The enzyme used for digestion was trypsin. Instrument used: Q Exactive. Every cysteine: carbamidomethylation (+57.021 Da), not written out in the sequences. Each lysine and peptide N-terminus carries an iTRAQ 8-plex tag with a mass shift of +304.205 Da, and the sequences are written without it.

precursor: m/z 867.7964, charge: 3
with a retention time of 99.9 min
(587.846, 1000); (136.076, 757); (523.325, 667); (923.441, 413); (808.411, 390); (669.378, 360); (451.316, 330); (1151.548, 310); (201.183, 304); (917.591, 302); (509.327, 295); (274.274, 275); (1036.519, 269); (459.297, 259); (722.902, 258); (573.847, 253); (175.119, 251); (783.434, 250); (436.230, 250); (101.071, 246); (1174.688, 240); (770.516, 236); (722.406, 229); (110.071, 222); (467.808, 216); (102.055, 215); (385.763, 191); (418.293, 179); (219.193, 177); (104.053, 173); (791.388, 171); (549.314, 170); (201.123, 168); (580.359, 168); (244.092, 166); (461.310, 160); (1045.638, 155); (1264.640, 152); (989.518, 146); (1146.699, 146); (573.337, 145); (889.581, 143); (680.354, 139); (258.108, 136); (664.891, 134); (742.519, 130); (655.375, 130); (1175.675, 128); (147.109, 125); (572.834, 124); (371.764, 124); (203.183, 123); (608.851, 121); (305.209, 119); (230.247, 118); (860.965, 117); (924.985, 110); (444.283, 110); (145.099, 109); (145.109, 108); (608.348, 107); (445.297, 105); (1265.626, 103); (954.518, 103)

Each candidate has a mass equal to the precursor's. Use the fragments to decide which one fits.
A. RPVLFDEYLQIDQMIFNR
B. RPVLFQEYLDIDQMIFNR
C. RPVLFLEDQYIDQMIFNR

B, peptide RPVLFQEYLDIDQMIFNR. b and y ions matched: 13 for A, 20 for B and 14 for C.

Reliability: almost certain, 99%
Fragment assignments: 175.119: y(1), 436.230: y(3), 549.314: y(4), 680.354: y(5), 808.411: y(6), 923.441: y(7), 1036.519: y(8), 1151.548: y(9), 1264.640: y(10), 461.310: b(1), 770.516: b(4), 385.763: b(4)++, 917.591: b(5), 459.297: b(5)++, 1045.638: b(6), 523.325: b(6)++, 1174.688: b(7), 587.846: b(7)++, 669.378: b(8)++, 783.434: b(10)++, 791.388: y(6)-NH3, 742.519: a(4), 1146.699: a(7), 244.092: int. DQ, 258.108: int. QE, 101.071: immonium Q, 102.055: immonium E, 104.053: immonium M, 136.076: immonium Y